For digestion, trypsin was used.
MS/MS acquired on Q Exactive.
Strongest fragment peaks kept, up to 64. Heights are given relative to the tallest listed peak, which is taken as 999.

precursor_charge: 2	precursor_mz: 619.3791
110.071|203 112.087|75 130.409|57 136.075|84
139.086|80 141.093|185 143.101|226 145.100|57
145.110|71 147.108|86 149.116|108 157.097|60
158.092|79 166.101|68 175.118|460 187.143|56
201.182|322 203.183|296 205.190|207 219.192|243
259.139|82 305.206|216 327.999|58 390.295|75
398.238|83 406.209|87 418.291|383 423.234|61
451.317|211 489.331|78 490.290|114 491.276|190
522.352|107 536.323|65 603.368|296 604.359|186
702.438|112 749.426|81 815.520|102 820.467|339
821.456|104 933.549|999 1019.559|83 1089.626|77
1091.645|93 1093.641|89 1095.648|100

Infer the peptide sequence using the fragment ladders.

Precursor record: m/z 619.3791 | charge 2+ | neutral mass 1236.744 Da.

y series, C-terminal end first, starting from the mass of water plus a proton (19.018):
y1 175.118: +156.100 = R
y3 423.234: +248.116 = maybe F + T; order not shown
y4 536.323: +113.089 = L/I
y6 749.426: +213.103 = maybe G + R, or N + V; order not shown
y7 820.467: +71.041 = A
MH+ minus the last y ion: 417.28 = L/I with the terminal +304.21

The b series goes from the N-terminus, and its starting value is a proton (1.007):
b1 418.291: +417.284 = L/I with the terminal +304.21
b2 489.331: +71.040 = A
b3 603.368: +114.037 = N
b4 702.438: +99.070 = V
b5 815.520: +113.082 = L/I
From the last b ion to the whole peptide (MH+, less water): 404.22 = an unassigned stretch

Result: (+304.21)-LANVL{248.116}R, incomplete where a mass is shown. Read L as L or I.

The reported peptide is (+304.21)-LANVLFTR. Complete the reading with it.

FT weighs 248.116, for the gap of 248.116.
The whole peptide comes to 1236.750 Da, against 1236.744 measured.

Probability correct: 99%
Labelled peaks:
175.118: y1
423.234: y3
536.323: y4
749.426: y6
820.467: y7
418.291: b1
489.331: b2
603.368: b3
702.438: b4
815.520: b5
158.092: y1-NH3
259.139: y2-NH3
406.209: y3-NH3
390.295: a1
398.238: int ANVL
112.087: imm. R-NH3